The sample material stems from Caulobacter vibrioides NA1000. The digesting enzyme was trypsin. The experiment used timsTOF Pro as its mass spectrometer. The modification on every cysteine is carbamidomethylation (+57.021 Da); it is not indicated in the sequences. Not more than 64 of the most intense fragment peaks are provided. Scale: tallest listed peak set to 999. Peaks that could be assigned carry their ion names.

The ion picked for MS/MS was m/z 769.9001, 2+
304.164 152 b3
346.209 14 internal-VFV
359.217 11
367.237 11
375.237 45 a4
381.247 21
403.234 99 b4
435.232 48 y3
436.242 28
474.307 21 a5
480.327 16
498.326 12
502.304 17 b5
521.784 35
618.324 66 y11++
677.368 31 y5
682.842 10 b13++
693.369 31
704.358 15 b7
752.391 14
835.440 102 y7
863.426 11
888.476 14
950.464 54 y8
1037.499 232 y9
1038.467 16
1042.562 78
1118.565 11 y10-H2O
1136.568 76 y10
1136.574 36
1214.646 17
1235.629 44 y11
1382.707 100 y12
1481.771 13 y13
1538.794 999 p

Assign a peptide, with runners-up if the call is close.
GVFVVSDGTNKPYR (confidence 99%)

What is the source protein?
NADH-quinone oxidoreductase subunit D (nuoD, Q9A6X4), residues 343 to 356.

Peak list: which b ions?
b3, b4, b5, b7 and b13.

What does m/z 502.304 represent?
Peak at m/z 502.304, assigned b5: the first 5 residues (GVFVV), charge 1+.

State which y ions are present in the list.
y3, y5, y7, y8, y9, y10, y11, y12 and y13.